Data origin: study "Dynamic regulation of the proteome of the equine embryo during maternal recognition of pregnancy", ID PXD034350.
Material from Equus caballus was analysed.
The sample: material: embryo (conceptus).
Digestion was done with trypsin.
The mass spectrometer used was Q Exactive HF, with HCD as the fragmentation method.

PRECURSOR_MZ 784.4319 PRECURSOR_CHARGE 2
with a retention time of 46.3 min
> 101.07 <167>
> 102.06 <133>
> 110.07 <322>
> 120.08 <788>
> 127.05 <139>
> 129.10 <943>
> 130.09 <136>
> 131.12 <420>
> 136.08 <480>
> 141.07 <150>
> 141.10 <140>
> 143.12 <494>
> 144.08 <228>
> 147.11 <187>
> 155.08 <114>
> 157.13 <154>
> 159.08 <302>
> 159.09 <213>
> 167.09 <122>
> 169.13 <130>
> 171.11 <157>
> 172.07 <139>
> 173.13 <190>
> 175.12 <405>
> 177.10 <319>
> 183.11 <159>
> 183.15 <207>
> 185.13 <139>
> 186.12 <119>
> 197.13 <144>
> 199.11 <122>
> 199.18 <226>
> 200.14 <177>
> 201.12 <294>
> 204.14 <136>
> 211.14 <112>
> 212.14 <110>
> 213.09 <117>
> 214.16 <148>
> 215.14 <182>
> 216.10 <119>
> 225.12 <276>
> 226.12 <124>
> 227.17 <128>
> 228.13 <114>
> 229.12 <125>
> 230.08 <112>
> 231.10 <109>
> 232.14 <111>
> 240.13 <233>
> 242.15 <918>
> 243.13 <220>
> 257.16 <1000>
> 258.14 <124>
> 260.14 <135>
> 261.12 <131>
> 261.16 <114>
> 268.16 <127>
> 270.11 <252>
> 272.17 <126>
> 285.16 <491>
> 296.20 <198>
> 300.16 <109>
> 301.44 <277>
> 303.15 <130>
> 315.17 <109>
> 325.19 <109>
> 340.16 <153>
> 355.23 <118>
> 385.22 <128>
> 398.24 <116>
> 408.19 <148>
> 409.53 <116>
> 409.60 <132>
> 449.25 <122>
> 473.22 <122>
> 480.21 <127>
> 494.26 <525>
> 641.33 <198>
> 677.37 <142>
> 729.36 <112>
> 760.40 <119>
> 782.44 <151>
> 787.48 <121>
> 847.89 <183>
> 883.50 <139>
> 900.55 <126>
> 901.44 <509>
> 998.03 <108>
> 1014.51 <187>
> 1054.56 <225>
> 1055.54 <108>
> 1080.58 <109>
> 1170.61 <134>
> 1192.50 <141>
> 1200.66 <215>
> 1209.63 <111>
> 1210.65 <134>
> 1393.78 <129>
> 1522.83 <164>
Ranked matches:
1. [Carbamidomethyl]-NIIGVIPYFPYSK [75%]
2. anything else [25%]
Measured neutral mass: 1566.849 Da
Ions assigned:
120.08  imm. F
129.10  y1-H2O
130.09  y1-NH3
136.08  imm. Y
144.08  a1
147.11  y1
172.07  b1
257.16  a2
285.16  b2
398.24  b3
408.19  int(PYF)
494.26  y4
641.33  y5
901.44  y7
1170.61  y10